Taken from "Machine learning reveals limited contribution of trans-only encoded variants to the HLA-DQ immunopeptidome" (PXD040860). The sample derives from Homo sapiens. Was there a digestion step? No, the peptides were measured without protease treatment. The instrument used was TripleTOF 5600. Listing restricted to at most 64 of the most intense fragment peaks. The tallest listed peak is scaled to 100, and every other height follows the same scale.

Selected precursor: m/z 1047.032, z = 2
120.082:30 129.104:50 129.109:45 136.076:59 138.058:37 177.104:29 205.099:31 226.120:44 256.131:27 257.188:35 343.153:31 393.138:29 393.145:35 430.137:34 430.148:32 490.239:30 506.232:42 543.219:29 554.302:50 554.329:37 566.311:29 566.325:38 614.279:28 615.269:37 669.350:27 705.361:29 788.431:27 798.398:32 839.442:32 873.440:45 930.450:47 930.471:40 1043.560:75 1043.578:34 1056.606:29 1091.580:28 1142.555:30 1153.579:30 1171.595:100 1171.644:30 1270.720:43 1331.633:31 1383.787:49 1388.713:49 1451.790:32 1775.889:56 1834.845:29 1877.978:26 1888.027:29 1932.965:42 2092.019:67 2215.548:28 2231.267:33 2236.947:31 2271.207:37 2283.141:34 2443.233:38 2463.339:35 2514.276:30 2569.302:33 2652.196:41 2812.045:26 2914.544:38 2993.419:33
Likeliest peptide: GFGDLKSPAGLQVLNDYLAD
Certainty: confident
Calculated mass: 2092.0477 Da; Intensity explained: 38%; Cleavages seen: 10 of 19; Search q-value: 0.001; From protein: Elongation factor 1-beta (EEF1B2, P24534); Taxon: Homo sapiens; Neutral mass: 2092.049 Da; Residues the ladder does not order: G1-F2, G3-L5, K6-S7, P8-A9, N15-Y17, L18-D20
Marked peaks: 1171.595 (b12), 1043.560 (b11), 136.076 (imm. Y), 1775.889 (b17), 1383.787 (b14), 1388.713 (y13), 873.440 (b9), 226.120 (internal-PAG), 1270.720 (b13), 506.232 (internal-LNDY), 930.471 (b10), 566.325 (internal-PAGLQV), 393.145 (internal-NDY), 798.398 (b16-NH3^2), 205.099 (b2), 1153.579 (b12-H2O), 120.082 (imm. F), 490.239 (b5), 705.361 (b7), 177.104 (a2), 256.131 (internal-SPA)